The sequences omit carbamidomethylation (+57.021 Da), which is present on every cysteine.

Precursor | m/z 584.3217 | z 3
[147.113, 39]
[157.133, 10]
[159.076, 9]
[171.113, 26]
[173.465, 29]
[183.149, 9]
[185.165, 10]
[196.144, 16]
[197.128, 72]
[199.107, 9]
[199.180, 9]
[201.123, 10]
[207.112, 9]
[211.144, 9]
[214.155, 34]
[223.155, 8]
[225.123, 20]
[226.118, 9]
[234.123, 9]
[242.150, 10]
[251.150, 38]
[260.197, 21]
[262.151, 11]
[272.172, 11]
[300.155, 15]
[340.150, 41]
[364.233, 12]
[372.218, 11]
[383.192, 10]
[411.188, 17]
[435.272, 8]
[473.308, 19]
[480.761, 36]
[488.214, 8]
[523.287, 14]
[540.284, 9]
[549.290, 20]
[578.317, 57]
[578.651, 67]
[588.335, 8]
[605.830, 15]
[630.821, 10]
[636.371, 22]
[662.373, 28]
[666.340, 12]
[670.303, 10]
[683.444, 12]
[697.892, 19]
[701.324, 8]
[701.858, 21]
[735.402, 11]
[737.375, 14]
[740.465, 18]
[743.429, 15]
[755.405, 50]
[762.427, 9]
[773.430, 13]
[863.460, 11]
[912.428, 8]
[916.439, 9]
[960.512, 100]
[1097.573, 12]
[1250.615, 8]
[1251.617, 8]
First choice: QLDALLHPQFDAAALK
Confidence: 0.99
Chemical formula: C80H127N21O23
Calculated monoisotopic mass: 1749.9414 Da
Precursor mass error: +1.1 ppm
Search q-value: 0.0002
Order taken from the database: Q1-L2
Assignments:
m/z 960.512: y9
m/z 578.651: parent-H2O(3+)+i
m/z 578.317: parent-H2O(3+)
m/z 755.405: y14(2+)
m/z 340.150: b3-NH3
m/z 147.113: y1
m/z 251.150: int. LH
m/z 480.761: y9(2+)
m/z 214.155: a2
m/z 662.373: y12(2+)
m/z 636.371: b6-H2O
m/z 260.197: y2
m/z 701.858: b13-H2O(2+)
m/z 225.123: b2-NH3
m/z 549.290: y10(2+)
m/z 697.892: y13(2+)
m/z 473.308: y5
m/z 411.188: b4-NH3
m/z 300.155: int. LDA
m/z 605.830: y11(2+)
m/z 737.375: b14-H2O(2+)
m/z 523.287: b5-H2O
m/z 773.430: b7-H2O
m/z 666.340: b12-H2O(2+)
m/z 1097.573: y10
m/z 364.233: int. LLH
m/z 735.402: y7
m/z 863.460: y8
m/z 242.150: b2
m/z 630.821: b11-H2O(2+)
m/z 540.284: y10-H2O(2+)
m/z 226.118: int. PQ
m/z 435.272: int. ALLH
m/z 488.214: int. PQFD
m/z 223.155: int. LH-CO
m/z 588.335: y6

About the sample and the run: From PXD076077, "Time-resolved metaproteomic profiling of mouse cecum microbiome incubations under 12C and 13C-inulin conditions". Proteins were cut into peptides with trypsin. The measurements used Orbitrap Fusion as the mass spectrometer and HCD for fragmentation.